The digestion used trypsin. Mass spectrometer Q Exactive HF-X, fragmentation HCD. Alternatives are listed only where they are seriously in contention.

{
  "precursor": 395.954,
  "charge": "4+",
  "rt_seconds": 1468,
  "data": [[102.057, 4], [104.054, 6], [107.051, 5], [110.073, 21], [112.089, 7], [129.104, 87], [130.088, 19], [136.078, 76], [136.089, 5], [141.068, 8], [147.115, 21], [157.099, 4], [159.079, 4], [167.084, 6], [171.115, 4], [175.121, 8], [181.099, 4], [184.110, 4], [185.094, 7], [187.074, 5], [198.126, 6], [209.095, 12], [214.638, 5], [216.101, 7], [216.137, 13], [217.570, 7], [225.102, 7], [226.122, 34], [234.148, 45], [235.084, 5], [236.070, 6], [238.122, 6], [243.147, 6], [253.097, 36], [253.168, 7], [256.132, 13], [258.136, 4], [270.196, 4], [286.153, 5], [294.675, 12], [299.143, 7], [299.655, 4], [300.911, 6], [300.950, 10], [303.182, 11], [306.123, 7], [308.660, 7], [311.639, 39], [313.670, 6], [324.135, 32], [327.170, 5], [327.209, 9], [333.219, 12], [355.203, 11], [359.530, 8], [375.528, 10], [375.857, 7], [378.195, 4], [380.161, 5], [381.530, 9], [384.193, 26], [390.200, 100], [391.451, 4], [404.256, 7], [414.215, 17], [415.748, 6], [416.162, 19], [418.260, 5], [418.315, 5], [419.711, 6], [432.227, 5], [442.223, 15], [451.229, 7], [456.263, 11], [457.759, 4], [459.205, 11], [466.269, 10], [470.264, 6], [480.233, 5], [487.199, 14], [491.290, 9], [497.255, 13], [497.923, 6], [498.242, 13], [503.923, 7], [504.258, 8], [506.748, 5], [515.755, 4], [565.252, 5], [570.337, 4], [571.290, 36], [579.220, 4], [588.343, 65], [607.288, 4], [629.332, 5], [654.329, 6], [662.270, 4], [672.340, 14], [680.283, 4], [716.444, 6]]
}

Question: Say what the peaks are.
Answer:
* 110.073 = imm(H)
* 129.104 = y1-H2O
* 130.088 = y1-NH3
* 136.078 = imm(Y)
* 147.115 = y1
* 159.079 = a2
* 187.074 = b2
* 216.137 = y2-H2O
* 234.148 = y2
* 238.122 = int PSA-H2O
* 256.132 = int PSA
* 294.675 = y6²⁺
* 306.123 = b3-H2O
* 324.135 = b3
* 333.219 = y3
* 355.203 = int PSAV
* 378.195 = y13⁴⁺
* 391.451 = parent-H2O⁴⁺
* 404.256 = y4
* 415.748 = y8²⁺
* 416.162 = int DHY
* 457.759 = y9-NH3²⁺
* 459.205 = a4
* 466.269 = y9²⁺
* 487.199 = b4
* 491.290 = y5
* 503.923 = y13³⁺
* 504.258 = y13³⁺ isotope
* 565.252 = int HYYT
* 570.337 = y6-H2O
* 588.343 = y6
* 629.332 = y11²⁺
* 716.444 = y7

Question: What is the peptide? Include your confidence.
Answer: ADHYYTNKPSAVSK
Estimated confidence: secure